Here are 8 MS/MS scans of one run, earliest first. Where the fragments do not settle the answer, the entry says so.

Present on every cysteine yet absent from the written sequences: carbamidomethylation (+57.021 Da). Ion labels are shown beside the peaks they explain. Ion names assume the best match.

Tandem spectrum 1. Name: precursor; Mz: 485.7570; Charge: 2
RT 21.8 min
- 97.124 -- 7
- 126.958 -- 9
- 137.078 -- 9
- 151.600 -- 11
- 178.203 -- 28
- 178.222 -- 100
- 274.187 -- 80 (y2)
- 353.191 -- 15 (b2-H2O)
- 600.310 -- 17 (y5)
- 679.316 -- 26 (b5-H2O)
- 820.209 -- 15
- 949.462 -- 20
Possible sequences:
1. QK[GG]NPDVR - 0.90
Modified residues: a diglycine remnant of ubiquitin on K2
Intensity explained: 41%
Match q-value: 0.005
From protein: Ubiquitin carboxyl-terminal hydrolase 48 (USP48, Q86UV5)
Observed mass: 969.499 Da

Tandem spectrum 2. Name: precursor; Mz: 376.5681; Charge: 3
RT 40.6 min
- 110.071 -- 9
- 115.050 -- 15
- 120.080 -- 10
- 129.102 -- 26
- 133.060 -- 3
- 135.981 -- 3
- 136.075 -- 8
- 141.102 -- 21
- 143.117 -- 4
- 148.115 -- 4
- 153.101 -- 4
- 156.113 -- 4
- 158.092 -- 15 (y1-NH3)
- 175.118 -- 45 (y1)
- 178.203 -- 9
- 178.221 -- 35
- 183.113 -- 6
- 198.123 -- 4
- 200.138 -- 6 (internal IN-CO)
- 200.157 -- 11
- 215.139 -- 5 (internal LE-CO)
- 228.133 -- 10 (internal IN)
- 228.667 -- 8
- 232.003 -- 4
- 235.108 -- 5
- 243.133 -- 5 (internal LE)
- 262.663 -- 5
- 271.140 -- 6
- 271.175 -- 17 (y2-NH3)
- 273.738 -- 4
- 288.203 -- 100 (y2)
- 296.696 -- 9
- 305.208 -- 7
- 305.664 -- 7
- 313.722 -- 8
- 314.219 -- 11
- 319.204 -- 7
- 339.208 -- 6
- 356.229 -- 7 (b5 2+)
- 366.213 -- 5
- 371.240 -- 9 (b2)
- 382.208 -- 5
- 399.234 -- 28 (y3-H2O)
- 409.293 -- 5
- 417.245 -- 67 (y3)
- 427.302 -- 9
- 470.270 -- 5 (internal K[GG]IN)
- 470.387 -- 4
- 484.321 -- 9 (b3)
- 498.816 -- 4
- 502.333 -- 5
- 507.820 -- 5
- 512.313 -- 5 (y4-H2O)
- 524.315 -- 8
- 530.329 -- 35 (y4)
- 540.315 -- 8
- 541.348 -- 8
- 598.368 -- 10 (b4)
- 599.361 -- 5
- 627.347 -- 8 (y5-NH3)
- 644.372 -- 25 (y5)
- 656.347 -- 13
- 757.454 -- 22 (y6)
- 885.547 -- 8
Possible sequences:
1. KK[GG]INLELR - 0.85
2. K[GG]KINLELR - 0.15
Too few site-determining ions to place the modification firmly.
Modified residues: a diglycine remnant of ubiquitin on K2
Intensity explained: 55%
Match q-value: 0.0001
From protein: Acidic leucine-rich nuclear phosphoprotein 32 family member E (ANP32E, Q9BTT0)
Observed mass: 1126.682 Da

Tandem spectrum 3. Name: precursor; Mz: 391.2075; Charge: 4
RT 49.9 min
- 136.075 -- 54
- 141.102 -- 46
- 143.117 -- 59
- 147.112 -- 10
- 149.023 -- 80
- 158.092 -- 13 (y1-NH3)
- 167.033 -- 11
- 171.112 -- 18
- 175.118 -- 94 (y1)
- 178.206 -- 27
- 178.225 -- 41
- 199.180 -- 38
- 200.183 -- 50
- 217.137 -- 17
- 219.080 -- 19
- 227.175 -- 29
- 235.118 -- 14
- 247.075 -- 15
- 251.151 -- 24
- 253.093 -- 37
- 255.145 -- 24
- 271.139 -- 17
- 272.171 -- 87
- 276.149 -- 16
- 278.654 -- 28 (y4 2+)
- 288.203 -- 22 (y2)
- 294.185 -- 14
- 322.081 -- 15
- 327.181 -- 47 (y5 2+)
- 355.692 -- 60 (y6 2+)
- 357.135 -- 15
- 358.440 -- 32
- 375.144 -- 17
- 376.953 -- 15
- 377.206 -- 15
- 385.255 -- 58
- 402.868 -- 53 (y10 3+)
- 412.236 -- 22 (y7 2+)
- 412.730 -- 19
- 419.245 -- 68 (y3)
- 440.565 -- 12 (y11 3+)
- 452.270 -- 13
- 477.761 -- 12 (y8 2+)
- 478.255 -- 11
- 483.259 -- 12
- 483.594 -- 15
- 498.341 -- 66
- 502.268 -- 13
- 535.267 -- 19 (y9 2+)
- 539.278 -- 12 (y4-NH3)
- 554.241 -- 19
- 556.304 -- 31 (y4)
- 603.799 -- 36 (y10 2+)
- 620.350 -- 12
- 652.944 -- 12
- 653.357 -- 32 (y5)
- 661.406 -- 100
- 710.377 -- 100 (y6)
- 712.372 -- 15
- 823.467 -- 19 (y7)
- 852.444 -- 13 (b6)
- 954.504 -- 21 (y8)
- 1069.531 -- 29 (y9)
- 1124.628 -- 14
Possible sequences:
1. K[GG]LHDMLGPHMLR - 0.99
Modified residues: a diglycine remnant of ubiquitin on K1
Intensity explained: 38%
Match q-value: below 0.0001
From protein: Chromodomain-helicase-DNA-binding protein 4 (CHD4, Q14839)
Observed mass: 1560.801 Da

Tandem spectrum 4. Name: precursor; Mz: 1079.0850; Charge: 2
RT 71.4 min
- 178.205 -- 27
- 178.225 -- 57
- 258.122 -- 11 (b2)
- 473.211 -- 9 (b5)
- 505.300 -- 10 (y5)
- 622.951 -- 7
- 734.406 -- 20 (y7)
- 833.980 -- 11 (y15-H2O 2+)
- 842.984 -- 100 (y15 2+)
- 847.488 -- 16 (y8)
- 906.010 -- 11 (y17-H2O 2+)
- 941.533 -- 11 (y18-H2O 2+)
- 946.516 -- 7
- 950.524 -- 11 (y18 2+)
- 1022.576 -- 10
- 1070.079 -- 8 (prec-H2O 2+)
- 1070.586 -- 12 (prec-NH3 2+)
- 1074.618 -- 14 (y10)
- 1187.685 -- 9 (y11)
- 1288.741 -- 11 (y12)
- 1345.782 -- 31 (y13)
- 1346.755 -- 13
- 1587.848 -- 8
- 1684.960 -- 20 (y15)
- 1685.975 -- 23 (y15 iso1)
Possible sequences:
1. AWAGSPK[GG]GTIQVITQGTSLK - 0.90
Modified residues: a diglycine remnant of ubiquitin on K7
Intensity explained: 72%
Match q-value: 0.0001
From protein: D-3-phosphoglycerate dehydrogenase (PHGDH, O43175)
Observed mass: 2156.155 Da

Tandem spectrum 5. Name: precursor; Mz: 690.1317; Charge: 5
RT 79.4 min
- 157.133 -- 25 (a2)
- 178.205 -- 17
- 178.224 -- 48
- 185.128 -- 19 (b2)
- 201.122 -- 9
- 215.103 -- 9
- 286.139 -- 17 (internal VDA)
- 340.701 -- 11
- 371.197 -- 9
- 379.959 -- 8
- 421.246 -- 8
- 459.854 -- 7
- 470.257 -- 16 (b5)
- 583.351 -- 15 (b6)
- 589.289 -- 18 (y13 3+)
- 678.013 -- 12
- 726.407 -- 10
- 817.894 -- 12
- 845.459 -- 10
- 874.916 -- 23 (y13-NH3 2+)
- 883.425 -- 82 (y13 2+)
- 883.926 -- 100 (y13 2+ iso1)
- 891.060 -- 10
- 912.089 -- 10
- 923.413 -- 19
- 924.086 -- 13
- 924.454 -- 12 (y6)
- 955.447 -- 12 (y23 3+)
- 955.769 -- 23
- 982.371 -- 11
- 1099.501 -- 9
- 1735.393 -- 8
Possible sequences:
1. AIVDALPPPCESACTVPTDVDKWFHHQK[GG]N - 0.55
2. AIVDALPPPCESACTVPTDVDK[GG]WFHHQKN - 0.05
Too few site-determining ions to place the modification firmly.
Observed mass: 3445.622 Da

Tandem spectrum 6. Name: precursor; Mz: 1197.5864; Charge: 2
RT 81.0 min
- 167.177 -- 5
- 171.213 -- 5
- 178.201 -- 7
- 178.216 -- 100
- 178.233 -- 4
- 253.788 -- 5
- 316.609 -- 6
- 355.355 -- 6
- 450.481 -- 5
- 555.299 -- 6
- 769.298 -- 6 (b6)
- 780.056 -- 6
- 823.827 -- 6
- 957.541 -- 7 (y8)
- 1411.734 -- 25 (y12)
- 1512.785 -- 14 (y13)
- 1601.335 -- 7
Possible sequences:
1. AEEYEFLTPVEEAPK[GG]GMLAR - 0.60
Observed mass: 2393.158 Da

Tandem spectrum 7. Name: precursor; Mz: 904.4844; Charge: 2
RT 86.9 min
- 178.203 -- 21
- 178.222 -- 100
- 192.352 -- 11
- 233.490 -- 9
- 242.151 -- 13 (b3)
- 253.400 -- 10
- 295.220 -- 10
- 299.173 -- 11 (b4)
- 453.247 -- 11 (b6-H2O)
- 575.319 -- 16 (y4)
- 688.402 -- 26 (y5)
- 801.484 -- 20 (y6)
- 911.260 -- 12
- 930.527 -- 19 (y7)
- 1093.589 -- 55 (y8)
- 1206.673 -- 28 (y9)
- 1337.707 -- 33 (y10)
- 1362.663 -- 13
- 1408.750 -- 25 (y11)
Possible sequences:
1. AGLGTAMLYELIEK[GG]GK - 0.98
Modified residues: a diglycine remnant of ubiquitin on K14
Intensity explained: 58%
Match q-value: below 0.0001
From protein: E3 ubiquitin-protein ligase RNF25 (RNF25, Q96BH1)
Observed mass: 1806.954 Da

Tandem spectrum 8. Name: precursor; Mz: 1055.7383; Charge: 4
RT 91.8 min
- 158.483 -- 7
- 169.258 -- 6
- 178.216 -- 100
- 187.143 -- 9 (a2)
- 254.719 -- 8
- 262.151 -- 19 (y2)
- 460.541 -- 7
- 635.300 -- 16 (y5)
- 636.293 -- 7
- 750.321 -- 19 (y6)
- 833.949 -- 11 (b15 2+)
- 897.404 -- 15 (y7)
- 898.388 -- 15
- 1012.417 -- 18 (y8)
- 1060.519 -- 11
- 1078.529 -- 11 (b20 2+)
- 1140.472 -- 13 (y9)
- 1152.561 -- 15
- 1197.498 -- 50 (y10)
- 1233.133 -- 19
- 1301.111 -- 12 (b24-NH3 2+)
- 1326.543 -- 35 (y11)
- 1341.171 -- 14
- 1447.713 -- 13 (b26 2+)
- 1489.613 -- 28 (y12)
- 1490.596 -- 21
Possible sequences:
1. LTNSAEVAK[GG]HSLSTLGSANCFLDSLYEGQDFDCNVSR - 0.90
Modified residues: a diglycine remnant of ubiquitin on K9
Intensity explained: 54%
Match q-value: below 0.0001
From protein: Heat shock 70 kDa protein 14 (HSPA14, Q0VDF9)
Observed mass: 4218.924 Da

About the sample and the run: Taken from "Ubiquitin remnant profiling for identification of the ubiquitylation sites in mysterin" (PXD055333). Sample species: Homo sapiens. Recorded for this sample: strain: HEK293T; material: cells; genotype: mysterin RING finger mutant (H4014N) overexpression; extract: K-ε-GG ubiquitin remnant peptide enrichment. Digested with trypsin. Data were collected with HCD fragmentation on Orbitrap Fusion Lumos.